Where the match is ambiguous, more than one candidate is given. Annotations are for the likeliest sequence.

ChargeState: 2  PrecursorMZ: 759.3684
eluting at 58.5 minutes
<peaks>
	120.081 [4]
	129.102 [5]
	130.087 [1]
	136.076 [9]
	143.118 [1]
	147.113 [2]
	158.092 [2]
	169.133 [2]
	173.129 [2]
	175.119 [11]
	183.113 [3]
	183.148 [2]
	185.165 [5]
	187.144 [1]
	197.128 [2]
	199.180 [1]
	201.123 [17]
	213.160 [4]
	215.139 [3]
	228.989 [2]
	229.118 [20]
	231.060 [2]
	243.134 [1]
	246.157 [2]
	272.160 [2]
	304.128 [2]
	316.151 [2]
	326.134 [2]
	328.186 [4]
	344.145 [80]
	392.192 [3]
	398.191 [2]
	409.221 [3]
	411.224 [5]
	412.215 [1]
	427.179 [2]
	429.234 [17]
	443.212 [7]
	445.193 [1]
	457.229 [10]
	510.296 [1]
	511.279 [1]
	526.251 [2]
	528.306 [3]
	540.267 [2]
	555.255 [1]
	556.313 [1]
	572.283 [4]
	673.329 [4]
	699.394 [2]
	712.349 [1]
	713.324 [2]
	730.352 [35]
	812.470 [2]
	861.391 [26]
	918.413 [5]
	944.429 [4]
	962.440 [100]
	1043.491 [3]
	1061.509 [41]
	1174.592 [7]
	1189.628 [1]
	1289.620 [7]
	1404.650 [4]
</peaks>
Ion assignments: y1 +R at 175.119, y2 +A at 246.157, y3 +Y at 409.221, y4 +Y at 572.283, y5 +T at 673.329, y6 +G at 730.352, y7 +M at 861.391, y8 +T at 962.440, y9 +V at 1061.509, y10 +L at 1174.592, y11 +D at 1289.620, y12 +D at 1404.650, b2 +LD at 229.118, b3 +D at 344.145, b4 +L at 457.229, y1-NH3 at 158.092, y3-NH3 at 392.192, y4-NH3 at 555.255, y6-NH3 at 713.324, y8-H2O at 944.429, y9-H2O at 1043.491, b3-H2O at 326.134, a2 at 201.123, a3 at 316.151, a4 at 429.234, internal-LV-CO at 185.165, internal-LV at 213.160, internal-DD at 231.060, internal-DLV at 328.186, internal-DDLV at 443.212, immonium Y at 136.076
Peptide matches:
1. LDDLVTMGTYYAR, 0.99
Mods: none | Molecular formula: C67H104N16O22S | Precursor mass error: -0.6 ppm | Intensity explained: 86% | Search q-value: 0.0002 | Measured neutral mass: 1516.722 Da

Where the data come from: Sample details: organism: Metallosphaera javensis and Candidatus Micrarchaeota ARM-1; material: whole cells; treatment: co-culture with symbiont ARM-1. The proteins underwent trypsin digestion. Instrument: Orbitrap Exploris 480, HCD.